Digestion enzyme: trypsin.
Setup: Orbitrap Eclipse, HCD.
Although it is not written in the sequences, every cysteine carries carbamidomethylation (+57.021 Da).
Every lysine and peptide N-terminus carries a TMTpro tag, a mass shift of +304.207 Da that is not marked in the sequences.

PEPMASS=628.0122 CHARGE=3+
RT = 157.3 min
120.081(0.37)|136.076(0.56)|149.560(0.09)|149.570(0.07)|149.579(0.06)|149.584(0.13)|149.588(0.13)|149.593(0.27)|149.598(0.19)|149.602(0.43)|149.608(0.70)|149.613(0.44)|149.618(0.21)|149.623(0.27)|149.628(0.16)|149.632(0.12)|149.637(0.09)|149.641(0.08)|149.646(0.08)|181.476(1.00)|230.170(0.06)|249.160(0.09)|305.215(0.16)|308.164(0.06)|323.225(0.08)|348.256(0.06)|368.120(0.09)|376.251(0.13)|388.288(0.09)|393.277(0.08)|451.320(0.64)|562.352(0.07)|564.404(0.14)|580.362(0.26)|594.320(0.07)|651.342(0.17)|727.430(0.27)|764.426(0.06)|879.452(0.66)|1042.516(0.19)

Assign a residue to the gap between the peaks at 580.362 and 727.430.
The step is 147.068; phenylalanine (F) has residue mass 147.068 and matches it.

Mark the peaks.
ion	m/z
F immonium	120.081
Y immonium	136.076
cleaved tag	305.215
a1	348.256
b1	376.251
y1	451.320
y2-H2O	562.352
y2	580.362
b2	594.320
b3	651.342
y3	727.430
b4	764.426
b5	879.452
b6	1042.516

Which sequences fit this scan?
AW[+31.9898]GLDYLFEK
Posterior probability: 90%

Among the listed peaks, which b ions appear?
b1, b2, b3, b4, b5 and b6.

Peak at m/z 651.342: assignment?
The identity of the m/z 651.342 peak is b3: the first 3 residues (AWG), charge 1+.